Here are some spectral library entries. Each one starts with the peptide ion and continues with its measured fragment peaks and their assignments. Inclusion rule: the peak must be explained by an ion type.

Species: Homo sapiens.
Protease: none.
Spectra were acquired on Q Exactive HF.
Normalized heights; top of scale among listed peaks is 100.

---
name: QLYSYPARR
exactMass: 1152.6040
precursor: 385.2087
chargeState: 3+
mz: [84.045, 86.097, 101.071, 136.076, 175.119, 250.158, 331.690, 513.280, 732.379, 749.404, 912.471]
intensity: [16, 53, 8, 66, 7, 7, 7, 9, 7, 55, 100]
label: ["imm(Q-NH3)", "imm(L/I)", "a_1", "imm(Y)", "y_1", "y_4^2", "y_5^2", "y_8^2", "y_6-NH3", "y_6", "y_7"]
How sure: near certain, 99%

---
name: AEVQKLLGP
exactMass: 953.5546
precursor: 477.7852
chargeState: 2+
mz: [70.066, 72.082, 84.045, 84.082, 86.097, 101.072, 102.056, 116.071, 155.082, 173.093, 201.088, 228.135, 300.156, 356.231, 370.246, 377.744, 412.293, 428.215, 469.314, 483.329, 527.357, 638.390, 655.417, 669.392, 754.484]
intensity: [11, 29, 4, 8, 20, 3, 9, 44, 10, 100, 54, 13, 5, 2, 6, 8, 4, 2, 10, 3, 26, 8, 13, 6, 11]
label: ["imm(P)", "imm(V)", "imm(E-H2O)", "imm(K-NH3)", "imm(L/I)", "imm(Q)", "imm(E)", "y_1", "y_2-H2O", "y_2", "b_2", "int(VQ)", "b_3", "int(VQK)", "int(QKL)", "y_7^2", "int(KLLG)", "b_4", "int(VQKL)", "int(QKLL)", "y_5", "y_6-NH3", "y_6", "b_6", "y_7"]
How sure: near certain, 99%

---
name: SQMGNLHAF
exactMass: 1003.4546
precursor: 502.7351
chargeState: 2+
mz: [86.097, 110.072, 120.081, 166.087, 216.098, 374.183, 658.331, 789.373]
intensity: [100, 14, 29, 42, 55, 16, 10, 20]
label: ["imm(L/I)", "imm(H)", "imm(F)", "y_1", "b_2", "y_3", "y_6", "y_7"]
How sure: near certain, 99%